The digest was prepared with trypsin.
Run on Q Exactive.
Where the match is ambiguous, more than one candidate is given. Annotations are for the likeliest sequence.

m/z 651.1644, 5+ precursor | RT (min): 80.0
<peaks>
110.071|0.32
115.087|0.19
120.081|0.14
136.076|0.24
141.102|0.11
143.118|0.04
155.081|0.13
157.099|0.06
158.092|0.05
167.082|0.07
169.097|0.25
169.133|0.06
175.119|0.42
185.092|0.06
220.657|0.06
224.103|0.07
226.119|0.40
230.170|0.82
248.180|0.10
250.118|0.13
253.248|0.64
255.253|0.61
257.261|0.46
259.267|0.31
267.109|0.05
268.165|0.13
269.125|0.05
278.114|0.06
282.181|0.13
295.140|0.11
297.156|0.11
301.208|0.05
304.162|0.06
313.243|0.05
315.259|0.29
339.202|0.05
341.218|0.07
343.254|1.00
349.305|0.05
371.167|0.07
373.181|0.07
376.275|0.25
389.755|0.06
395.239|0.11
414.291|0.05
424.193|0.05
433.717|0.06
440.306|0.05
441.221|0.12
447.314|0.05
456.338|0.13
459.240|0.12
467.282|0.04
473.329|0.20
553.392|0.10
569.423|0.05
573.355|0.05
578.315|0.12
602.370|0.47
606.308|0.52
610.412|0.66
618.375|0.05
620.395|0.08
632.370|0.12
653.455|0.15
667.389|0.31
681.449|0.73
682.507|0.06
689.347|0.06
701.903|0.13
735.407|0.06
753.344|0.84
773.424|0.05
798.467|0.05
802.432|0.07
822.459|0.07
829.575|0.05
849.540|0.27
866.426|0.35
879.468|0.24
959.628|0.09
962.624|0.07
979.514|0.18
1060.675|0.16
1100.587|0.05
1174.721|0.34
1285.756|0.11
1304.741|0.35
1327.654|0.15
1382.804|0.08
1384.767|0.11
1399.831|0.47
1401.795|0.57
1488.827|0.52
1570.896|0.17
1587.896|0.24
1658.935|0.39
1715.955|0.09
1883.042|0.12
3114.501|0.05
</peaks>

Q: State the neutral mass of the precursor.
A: Computed: 3250.786 Da. Method: (m/z − 1.00728) × 5.

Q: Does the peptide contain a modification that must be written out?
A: Yes: a TMT 6/10/11-plex tag on the N-terminus, oxidation on M5, a TMT 6/10/11-plex tag on K21 and a TMT 6/10/11-plex tag on K24.

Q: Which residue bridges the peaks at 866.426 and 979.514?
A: The interval measures 113.088 and matches leucine or isoleucine (L/I), residue mass 113.084.

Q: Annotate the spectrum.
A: Imm-F = 120.081; Imm-Y = 136.076; intact tag = 230.170; int(GNP) = 269.125; y1 = 376.275; b3 = 459.240; y8(3+) = 467.282; int(NTK(+229.16)) = 573.355; a4 = 578.315; y3 = 602.370; b4 = 606.308; b5-CH4SO = 689.347; b5 = 753.344; int(PQNTK(+229.16)) = 798.467; b6-CH4SO = 802.432; b6 = 866.426; y4 = 959.628; b7 = 979.514; y5 = 1060.675; b9-CH4SO = 1100.587; y6 = 1174.721; y7-NH3 = 1285.756; b10 = 1327.654; y8-NH3 = 1382.804; y8 = 1399.831; y10 = 1570.896

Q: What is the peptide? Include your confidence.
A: (+229.16)-DGGFM(+15.99)ILANYIGALGNPQNTK(+229.16)PEK(+229.16) [99%]